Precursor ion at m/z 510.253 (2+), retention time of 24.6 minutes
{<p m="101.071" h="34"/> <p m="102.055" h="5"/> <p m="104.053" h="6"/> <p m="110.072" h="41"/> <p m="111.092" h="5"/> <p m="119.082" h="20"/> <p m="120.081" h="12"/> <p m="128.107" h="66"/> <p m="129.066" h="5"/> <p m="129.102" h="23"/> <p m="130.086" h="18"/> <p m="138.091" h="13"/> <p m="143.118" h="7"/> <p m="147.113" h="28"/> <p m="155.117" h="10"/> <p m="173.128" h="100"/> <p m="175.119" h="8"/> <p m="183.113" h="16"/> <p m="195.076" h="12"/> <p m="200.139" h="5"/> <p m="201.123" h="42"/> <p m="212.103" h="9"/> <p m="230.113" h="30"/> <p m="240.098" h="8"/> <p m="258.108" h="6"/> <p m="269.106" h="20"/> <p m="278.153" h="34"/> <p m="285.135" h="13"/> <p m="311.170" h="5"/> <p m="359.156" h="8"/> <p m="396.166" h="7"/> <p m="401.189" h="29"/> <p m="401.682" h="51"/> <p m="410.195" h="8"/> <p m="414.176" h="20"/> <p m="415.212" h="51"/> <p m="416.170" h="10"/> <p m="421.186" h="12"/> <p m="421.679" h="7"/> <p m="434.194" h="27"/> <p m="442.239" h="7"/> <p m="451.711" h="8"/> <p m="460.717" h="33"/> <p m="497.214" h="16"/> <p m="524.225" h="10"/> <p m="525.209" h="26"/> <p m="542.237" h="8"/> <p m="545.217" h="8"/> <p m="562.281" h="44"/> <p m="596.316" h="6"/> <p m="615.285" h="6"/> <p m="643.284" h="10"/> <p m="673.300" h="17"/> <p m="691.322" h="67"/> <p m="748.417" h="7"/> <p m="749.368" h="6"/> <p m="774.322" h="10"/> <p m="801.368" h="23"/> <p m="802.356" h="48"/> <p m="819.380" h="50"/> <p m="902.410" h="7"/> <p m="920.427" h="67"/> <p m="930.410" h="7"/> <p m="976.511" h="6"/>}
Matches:
#1 VTQEFHMK (firm, 99%)
Calculated monoisotopic mass: 1018.4906 Da | Backbone bonds with an ion: 7 of 7 | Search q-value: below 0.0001 | Source protein: Apolipoprotein B-100 (APOB, P04114) | Location: 4178-4185 | Protein's organism: Homo sapiens | Order not shown by the fragments: none
Peak labels:
ion	m/z
a2+	173.13
y5+	691.32
y7+	920.43
y3+	415.21
y6-NH3++	401.68
y6+	819.38
y6-NH3+	802.36
y4+	562.28
b2+	201.12
immonium H	110.07
y2+	278.15
immonium Q	101.07
y7++	460.72
internal TQ	230.11
y6-H2O++	401.19
y1+	147.11
y6-H2O+	801.37
y1-H2O+	129.10
internal EFH	414.18
internal HM	269.11
y1-NH3+	130.09
b2-H2O+	183.11
internal FH	285.14
immonium F	120.08
internal TQ-H2O	212.10
internal TQE	359.16
internal QEFH	542.24
internal EFHM	545.22
internal QE-H2O	240.10
y6++	410.20
y7-H2O++	451.71
y7-H2O+	902.41
internal EFH-H2O	396.17
immonium M	104.05
internal QE	258.11
b3-H2O+	311.17
immonium E	102.06

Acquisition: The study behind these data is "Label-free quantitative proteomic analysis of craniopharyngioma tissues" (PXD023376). The sample derives from Homo sapiens. The enzyme used for digestion was trypsin. Data were collected with HCD fragmentation on Q Exactive Plus.